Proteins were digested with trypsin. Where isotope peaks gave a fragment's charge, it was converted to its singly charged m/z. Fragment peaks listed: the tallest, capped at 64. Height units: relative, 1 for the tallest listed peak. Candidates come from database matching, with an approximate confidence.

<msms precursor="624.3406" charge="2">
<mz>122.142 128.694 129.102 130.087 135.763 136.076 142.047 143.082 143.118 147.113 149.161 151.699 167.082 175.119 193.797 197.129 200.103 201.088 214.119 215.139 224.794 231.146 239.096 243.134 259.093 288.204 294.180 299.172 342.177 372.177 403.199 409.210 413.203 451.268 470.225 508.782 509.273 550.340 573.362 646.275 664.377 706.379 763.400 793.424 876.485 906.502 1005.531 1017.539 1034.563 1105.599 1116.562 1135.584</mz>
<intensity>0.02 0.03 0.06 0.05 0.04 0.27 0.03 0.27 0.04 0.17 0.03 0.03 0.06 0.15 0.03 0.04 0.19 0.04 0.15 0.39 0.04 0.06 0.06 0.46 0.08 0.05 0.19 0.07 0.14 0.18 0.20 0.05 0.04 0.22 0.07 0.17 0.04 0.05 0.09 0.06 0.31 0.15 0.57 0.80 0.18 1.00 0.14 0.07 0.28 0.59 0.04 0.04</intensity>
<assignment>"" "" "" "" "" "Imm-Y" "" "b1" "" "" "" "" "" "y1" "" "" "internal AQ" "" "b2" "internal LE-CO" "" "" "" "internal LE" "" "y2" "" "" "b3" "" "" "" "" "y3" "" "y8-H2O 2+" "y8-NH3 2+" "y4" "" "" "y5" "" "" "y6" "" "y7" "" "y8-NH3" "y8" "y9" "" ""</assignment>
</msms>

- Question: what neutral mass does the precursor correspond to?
  It is 1246.667 Da, since (m/z − 1.00728) × 2 gives that value.

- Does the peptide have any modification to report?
  Yes. Present: carbamylation on the N-terminus.

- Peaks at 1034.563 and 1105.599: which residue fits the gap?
  It works out to 71.036, which fits alanine (A) (residue mass 71.037).

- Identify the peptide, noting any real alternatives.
  (+43.01)-VAQLENVYIR (confidence 0.85); something unlisted (confidence 0.15)

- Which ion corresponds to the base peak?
  What appears at m/z 906.502 is y7, namely the last 7 residues (LENVYIR), charge 1+.

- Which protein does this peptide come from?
  Small nuclear ribonucleoprotein Sm D3 (LOC118274735, A0A9R0DCQ1, Spodoptera frugiperda), residues 55 to 64.

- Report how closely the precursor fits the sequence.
  The calculated value is m/z 624.3408, and the resulting error is -0.3 ppm.

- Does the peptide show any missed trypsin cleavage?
  No, none.